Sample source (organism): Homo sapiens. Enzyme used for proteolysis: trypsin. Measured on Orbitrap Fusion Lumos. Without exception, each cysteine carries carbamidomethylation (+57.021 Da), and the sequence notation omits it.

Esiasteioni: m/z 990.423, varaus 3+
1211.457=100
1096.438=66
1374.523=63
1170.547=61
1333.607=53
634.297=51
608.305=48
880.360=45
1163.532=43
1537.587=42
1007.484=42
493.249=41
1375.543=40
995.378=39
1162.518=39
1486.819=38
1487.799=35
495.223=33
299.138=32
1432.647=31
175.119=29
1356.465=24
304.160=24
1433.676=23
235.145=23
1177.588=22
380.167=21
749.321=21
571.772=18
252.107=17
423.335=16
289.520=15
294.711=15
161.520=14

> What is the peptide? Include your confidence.
1) EDLHLPSTNYYVYYDTDMDQAMER, 99%

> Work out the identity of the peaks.
1211.457 (y10) | 1096.438 (y9) | 1374.523 (y11) | 1170.547 (b10) | 1333.607 (b11) | 634.297 (y5) | 608.305 (b5) | 880.360 (y7) | 1537.587 (y12) | 1007.484 (b9) | 995.378 (y8) | 495.223 (b4) | 1432.647 (b12) | 175.119 (y1) | 304.160 (y2) | 749.321 (y6)

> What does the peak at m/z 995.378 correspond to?
Ion y8 is the peak at m/z 995.378: the last 8 residues (DMDQAMER), charge 1+.

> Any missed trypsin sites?
No.

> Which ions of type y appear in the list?
y1, y2, y5, y6, y7, y8, y9, y10, y11 and y12.

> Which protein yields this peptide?
All-trans-retinol 13,14-reductase (RETSAT, Q6NUM9), residues 399 to 422.